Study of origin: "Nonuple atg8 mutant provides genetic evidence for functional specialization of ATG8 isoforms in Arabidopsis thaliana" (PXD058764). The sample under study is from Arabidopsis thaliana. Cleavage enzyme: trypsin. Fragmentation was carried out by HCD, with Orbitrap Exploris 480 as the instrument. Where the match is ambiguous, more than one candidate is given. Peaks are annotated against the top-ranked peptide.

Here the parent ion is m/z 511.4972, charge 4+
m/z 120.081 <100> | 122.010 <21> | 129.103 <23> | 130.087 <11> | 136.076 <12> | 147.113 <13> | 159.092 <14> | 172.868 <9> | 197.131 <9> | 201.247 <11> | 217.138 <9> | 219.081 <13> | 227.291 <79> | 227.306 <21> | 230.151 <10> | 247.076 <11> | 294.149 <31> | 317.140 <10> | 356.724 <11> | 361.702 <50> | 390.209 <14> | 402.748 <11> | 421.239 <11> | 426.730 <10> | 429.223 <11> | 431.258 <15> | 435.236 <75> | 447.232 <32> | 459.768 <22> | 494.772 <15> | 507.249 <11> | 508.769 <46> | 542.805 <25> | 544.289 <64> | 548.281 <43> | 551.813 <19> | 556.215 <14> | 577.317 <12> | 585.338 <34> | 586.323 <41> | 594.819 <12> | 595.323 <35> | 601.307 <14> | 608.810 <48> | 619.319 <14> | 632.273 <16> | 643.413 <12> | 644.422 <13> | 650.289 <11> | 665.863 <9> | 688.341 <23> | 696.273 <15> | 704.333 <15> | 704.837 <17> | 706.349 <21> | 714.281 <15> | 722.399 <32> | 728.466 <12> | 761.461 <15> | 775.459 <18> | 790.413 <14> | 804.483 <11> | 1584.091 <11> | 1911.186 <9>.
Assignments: 120.081 [F immonium], 129.103 [y1-H2O], 130.087 [y1-NH3], 147.113 [y1], 230.151 [y2-CH4SO], 294.149 [y2], 361.702 [b6^2+], 435.236 [b7^2+], 508.769 [b8^2+], 544.289 [b9^2+], 556.215 [y4], 585.338 [b5], 608.810 [b10^2+], 696.273 [y6-H2O], 714.281 [y6], 722.399 [b6]
Potential peptides: {"RSLLDHFFAELGTM[+15.9949]DM[+15.9949]K": "secure, 99%"}
PTMs: oxidation on M14 and oxidation on M16
Calculated monoisotopic mass: 2041.9601 Da
Precursor mass error: -0.2 ppm
Backbone bonds with an ion: 10 of 16
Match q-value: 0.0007
Precursor neutral mass: 2041.960 Da
Stretches of unproven order: R1-D5, G12-T13, M14-D15